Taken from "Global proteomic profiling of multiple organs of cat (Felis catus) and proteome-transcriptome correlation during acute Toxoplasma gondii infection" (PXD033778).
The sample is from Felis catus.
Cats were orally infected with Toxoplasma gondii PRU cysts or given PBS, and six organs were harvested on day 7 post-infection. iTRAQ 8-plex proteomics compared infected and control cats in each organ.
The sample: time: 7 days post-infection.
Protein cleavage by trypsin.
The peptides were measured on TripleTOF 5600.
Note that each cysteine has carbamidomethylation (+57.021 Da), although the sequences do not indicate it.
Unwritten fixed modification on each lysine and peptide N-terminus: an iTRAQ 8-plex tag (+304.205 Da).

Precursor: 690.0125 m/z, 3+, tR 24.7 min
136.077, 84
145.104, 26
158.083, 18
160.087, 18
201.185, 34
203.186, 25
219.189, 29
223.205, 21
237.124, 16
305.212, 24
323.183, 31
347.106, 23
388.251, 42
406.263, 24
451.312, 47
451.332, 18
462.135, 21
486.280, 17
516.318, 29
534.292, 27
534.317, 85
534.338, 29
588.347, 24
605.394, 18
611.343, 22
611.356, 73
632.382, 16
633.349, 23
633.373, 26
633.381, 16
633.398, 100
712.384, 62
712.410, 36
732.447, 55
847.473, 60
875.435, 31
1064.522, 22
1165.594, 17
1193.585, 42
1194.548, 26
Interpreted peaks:
- y1, 451.31
- y2, 611.34
- y3, 712.38
- y4, 875.44
- b1, 406.26
- b2, 534.32
- b3, 633.38
- b4, 732.45
- b5, 847.47
- b7, 1064.52
- b8, 1193.59
- a3, 605.39
- Y immonium, 136.08
- tag ion, 305.21
Candidate: TQVVDCGEYTCK [0.99]
Theoretical neutral mass: 2067.0226 Da
Explained intensity: 44%
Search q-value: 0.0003
Taxon: Felis catus
Precursor neutral mass: 2067.016 Da
Residues the ladder does not order: C6-G7